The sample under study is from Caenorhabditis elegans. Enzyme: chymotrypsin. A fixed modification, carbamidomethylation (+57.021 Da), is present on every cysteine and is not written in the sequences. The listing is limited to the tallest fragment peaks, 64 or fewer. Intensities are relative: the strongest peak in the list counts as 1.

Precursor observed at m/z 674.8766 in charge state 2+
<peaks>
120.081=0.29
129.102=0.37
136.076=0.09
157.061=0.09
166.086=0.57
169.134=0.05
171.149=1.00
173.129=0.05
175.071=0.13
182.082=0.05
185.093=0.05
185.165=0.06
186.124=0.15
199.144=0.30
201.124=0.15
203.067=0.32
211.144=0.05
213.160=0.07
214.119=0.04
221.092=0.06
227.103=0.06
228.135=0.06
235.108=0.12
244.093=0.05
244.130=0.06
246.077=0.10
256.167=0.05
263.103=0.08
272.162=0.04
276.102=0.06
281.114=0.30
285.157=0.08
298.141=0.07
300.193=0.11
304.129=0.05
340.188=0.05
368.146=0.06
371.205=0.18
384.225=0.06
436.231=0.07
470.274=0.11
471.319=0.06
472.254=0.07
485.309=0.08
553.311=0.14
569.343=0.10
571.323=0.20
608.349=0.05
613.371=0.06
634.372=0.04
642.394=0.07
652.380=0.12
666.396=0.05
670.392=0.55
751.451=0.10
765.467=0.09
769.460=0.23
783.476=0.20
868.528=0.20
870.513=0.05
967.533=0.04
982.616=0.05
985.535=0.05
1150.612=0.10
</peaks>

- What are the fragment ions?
  y1 (166.086) | y2 (281.114) | y3 (368.146) | y12 (1150.612) | b2 (199.144) | b3 (256.167) | b5 (384.225) | b7 (569.343) | b8 (670.392) | b9 (769.460) | b10 (868.528) | y2-H2O (263.103) | b8-H2O (652.380) | b9-H2O (751.451) | a2 (171.149) | a8 (642.394) | internal-TV-CO (173.129) | internal-SD-CO (175.071) | internal-VI-CO (185.165) | internal-GK (186.124) | internal-TV (201.124) | internal-SD (203.067) | internal-VI (213.160) | internal-VGG (214.119) | internal-VGGA (285.157) | internal-TVV (300.193) | Imm-F (120.081)

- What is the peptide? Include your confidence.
  - VVGGAGKTVVISDF 0.99

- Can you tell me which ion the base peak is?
  The peak at m/z 171.149 belongs to a2, i.e. the first 2 residues (VV), charge 1+, minus CO.